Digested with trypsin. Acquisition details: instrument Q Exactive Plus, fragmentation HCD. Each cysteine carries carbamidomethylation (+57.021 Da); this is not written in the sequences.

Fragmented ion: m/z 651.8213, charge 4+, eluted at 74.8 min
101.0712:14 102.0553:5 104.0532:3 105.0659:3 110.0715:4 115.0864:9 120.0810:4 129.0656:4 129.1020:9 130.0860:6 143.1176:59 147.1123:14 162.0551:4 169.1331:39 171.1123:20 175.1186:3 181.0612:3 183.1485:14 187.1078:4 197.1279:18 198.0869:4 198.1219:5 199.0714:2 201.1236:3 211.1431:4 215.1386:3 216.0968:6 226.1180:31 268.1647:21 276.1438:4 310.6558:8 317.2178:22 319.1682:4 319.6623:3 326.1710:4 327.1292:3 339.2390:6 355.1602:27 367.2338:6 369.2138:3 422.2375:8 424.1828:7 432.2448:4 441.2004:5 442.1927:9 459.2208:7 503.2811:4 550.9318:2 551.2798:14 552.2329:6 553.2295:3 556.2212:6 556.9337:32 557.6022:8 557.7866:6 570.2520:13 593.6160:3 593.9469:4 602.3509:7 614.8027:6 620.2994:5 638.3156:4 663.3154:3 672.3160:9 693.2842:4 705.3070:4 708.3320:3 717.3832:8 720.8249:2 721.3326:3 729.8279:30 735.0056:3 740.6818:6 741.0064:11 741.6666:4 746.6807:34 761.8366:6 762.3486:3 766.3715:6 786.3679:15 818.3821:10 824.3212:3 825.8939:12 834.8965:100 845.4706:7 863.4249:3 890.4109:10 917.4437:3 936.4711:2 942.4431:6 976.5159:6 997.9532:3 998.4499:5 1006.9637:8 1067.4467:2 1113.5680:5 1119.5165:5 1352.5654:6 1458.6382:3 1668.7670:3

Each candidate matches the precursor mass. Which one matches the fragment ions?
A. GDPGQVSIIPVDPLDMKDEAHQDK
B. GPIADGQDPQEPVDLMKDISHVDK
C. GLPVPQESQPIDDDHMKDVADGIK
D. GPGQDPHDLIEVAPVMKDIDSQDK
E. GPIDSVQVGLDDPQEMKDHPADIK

C (GLPVPQESQPIDDDHMKDVADGIK). Matched b and y ion counts: 2 for A, 2 for B, 25 for C, 3 for D and 3 for E.

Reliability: almost certain
Ions assigned: 101.0712 -> immonium Q, 102.0553 -> immonium E, 104.0532 -> immonium M, 110.0715 -> immonium H, 129.1020 -> y1-H2O, 130.0860 -> y1-NH3, 143.1176 -> a2, 147.1123 -> y1, 169.1331 -> internal PV-CO, 171.1123 -> b2, 183.1485 -> internal LP-CO, 197.1279 -> internal PV, 198.0869 -> internal SQ-H2O, 198.1219 -> internal PQ-CO, 211.1431 -> internal LP, 216.0968 -> internal SQ, 226.1180 -> internal PQ, 268.1647 -> b3, 317.2178 -> y3, 326.1710 -> y9+++, 339.2390 -> a4, 355.1602 -> internal PQE, 367.2338 -> b4, 422.2375 -> internal PVPQ, 432.2448 -> y4, 441.2004 -> internal PIDD, 442.1927 -> internal PQES, 503.2811 -> y5, 551.2798 -> internal PVPQE, 556.2212 -> internal PIDDD, 556.9337 -> y15+++, 570.2520 -> internal PQESQ, 602.3509 -> y6, 614.8027 -> y11++, 638.3156 -> internal PVPQES, 663.3154 -> y12-H2O++, 672.3160 -> y12++, 693.2842 -> internal PIDDDH, 717.3832 -> y7, 720.8249 -> y13-H2O++, 721.3326 -> y13-H2O++ isotope, 729.8279 -> y13++, 746.6807 -> y20+++, 786.3679 -> y14++, 825.8939 -> y15-H2O++, 834.8965 -> y15++, 845.4706 -> y8, 890.4109 -> y16-NH3++, 936.4711 -> b9, 942.4431 -> y17++, 976.5159 -> y9, 997.9532 -> y18-H2O++, 998.4499 -> y18-NH3++, 1006.9637 -> y18++, 1113.5680 -> y10, 1119.5165 -> y20++, 1458.6382 -> y13